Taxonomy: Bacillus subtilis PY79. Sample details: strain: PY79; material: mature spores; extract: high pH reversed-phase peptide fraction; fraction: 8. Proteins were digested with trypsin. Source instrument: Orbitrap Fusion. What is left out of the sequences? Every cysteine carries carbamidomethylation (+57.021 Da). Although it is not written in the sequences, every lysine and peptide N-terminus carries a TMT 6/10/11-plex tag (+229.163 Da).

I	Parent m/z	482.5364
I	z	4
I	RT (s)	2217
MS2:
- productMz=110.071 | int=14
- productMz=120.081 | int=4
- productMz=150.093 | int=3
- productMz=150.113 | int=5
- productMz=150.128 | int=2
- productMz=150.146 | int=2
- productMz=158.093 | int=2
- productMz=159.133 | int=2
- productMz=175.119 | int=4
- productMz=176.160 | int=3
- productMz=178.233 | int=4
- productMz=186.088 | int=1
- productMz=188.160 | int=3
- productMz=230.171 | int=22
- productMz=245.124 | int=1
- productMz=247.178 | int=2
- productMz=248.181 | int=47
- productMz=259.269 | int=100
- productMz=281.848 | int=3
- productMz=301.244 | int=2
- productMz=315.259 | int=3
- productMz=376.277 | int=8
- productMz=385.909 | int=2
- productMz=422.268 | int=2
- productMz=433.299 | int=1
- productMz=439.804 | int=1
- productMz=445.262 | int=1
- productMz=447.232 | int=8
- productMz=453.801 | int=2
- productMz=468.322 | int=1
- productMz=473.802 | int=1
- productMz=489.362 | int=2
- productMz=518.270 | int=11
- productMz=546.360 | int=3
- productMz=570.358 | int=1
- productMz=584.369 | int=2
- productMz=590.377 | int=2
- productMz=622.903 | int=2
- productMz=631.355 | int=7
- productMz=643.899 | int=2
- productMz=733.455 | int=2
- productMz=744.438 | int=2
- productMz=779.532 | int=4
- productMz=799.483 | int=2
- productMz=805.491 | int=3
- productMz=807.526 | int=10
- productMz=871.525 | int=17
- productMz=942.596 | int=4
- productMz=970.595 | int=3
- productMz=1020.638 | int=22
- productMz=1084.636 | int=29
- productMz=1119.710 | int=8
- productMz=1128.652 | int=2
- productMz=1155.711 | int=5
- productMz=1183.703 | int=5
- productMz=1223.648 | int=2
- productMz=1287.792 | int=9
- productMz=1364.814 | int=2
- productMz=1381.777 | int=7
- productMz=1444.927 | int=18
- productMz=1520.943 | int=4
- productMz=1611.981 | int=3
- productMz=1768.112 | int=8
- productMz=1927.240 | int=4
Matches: {"M[Oxidation]KHVNVLLAGGASR": 0.99}
Theoretical neutral mass: 1926.1239 Da
Explained intensity: 38%
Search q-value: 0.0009
Observed mass: 1926.116 Da
Peak labels:
- y1, 175.12
- y5, 447.23
- y6, 518.27
- y7, 631.36
- y8, 744.44
- b3, 871.53
- b4, 970.60
- b5, 1084.64
- b6, 1183.70
- y1-17, 158.09
- y2-17, 245.12
- b3-64, 807.53
- b5-64, 1020.64
- b6-64, 1119.71
- a4, 942.60
- a6, 1155.71
- internal-AGG, 186.09
- immonium H, 110.07
- cleaved tag, 230.17